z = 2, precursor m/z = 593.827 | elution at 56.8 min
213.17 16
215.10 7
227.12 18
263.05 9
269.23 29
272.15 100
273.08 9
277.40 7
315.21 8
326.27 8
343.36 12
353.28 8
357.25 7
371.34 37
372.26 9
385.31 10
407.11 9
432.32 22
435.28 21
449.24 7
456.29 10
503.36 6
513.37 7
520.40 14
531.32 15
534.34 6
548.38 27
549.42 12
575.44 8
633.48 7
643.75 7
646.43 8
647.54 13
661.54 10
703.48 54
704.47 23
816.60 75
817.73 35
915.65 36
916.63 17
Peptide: SAIVIGDVYIH (confidence 0.99)
PTMs: none; Formula: C55H87N13O16; Calculated monoisotopic mass: 1185.6394 Da; Cleavages seen: 7 of 10; Measured neutral mass: 1185.639 Da; Cleavage: one end was not made by the enzyme
Peak annotations: y2 at 269.23, b3 at 272.15, a4 or y6-18^2 at 343.36, b4-18 at 353.28, b4 at 371.34, b4 13C at 372.26, y3 at 432.32, y8-18^2 at 449.24, y4 at 531.32, y5 at 646.43, y6 at 703.48, y6 13C at 704.47, y7 at 816.60, y7 13C at 817.73, y8 at 915.65, y8 13C at 916.63

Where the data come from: The specimen is from Arabidopsis thaliana. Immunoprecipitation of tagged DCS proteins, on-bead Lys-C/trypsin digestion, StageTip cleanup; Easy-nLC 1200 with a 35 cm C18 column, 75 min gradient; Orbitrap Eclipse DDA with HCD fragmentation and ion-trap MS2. Sample details: genotype: DCS4 overexpression (Flag tag); treatment: immunoprecipitation bait DCS4 (Flag tag). The sample was digested using trypsin. Method used for fragmentation: HCD. The fragment scans are low resolution (about ±0.5 m/z).